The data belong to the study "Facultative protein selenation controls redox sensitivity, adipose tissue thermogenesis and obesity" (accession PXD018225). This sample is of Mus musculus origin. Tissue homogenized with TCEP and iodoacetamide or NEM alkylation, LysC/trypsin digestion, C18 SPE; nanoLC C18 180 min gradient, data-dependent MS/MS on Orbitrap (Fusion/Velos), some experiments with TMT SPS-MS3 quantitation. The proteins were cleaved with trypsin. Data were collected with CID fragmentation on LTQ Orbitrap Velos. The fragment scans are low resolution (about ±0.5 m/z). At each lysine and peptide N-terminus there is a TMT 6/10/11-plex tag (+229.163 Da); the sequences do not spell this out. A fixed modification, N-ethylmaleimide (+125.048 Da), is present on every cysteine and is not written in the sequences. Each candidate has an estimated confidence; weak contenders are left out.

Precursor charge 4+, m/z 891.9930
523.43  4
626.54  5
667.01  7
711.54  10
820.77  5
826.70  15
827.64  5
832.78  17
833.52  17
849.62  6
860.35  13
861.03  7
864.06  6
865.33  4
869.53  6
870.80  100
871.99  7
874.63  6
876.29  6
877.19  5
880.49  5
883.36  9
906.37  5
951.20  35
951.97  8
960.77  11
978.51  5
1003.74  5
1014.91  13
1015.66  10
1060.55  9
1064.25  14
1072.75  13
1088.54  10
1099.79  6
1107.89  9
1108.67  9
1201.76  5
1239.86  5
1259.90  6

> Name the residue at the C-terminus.
Residue: lysine (K).

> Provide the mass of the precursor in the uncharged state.
3563.943 Da, i.e. (m/z − 1.00728) × 4.

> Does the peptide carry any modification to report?
None.

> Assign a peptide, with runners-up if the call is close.
NHPAVVMWSVANEPSSALKPAAYYFK (0.99)

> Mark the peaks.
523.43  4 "y2"
626.54  5 "b9++"
667.01  7 "?"
711.54  10 "b11++"
820.77  5 "?"
826.70  15 "b19+++"
827.64  5 "?"
832.78  17 "b13++"
833.52  17 "?"
849.62  6 "y4"
860.35  13 "?"
861.03  7 "?"
864.06  6 "?"
865.33  4 "?"
869.53  6 "?"
870.80  100 "?"
871.99  7 "?"
874.63  6 "?"
876.29  6 "?"
877.19  5 "?"
880.49  5 "?"
883.36  9 "?"
906.37  5 "?"
951.20  35 "y13++"
951.97  8 "?"
960.77  11 "?"
978.51  5 "b7"
1003.74  5 "?"
1014.91  13 "?"
1015.66  10 "?"
1060.55  9 "b18++"
1064.25  14 "?"
1072.75  13 "y15++"
1088.54  10 "y7"
1099.79  6 "?"
1107.89  9 "y16++"
1108.67  9 "?"
1201.76  5 "?"
1239.86  5 "?"
1259.90  6 "?"